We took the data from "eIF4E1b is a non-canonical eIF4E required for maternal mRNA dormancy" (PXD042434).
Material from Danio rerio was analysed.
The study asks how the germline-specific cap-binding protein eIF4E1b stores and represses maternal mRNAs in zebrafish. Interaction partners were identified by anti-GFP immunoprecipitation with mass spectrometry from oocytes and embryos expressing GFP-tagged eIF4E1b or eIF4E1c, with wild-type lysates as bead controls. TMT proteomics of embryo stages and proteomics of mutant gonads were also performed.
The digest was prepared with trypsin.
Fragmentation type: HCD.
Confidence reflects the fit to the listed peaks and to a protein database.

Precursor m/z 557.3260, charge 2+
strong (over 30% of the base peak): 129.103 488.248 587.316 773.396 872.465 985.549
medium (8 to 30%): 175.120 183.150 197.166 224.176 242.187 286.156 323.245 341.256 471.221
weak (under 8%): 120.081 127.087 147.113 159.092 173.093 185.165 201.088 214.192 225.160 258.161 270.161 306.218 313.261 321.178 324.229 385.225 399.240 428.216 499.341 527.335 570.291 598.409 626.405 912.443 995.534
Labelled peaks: 159.092 imm(W); 175.120 y1; 214.192 a2; 224.176 b2-H2O; 225.160 b2-NH3; 242.187 b2; 258.161 int. VW-CO; 286.156 int. VW; 313.261 a3; 323.245 b3-H2O; 324.229 b3-NH3; 341.256 b3; 385.225 int. VWV; 399.240 int. LVW; 471.221 y4-NH3; 488.248 y4; 499.341 a4; 527.335 b4; 570.291 y5-NH3; 587.316 y5; 598.409 a5; 626.405 b5; 773.396 y6; 872.465 y7; 985.549 y8
Peptide: KLVWVPSER
Conf.: 99%
Explained intensity: 75%
Backbone bonds with an ion: 6 of 8
Measured neutral mass: 1112.637 Da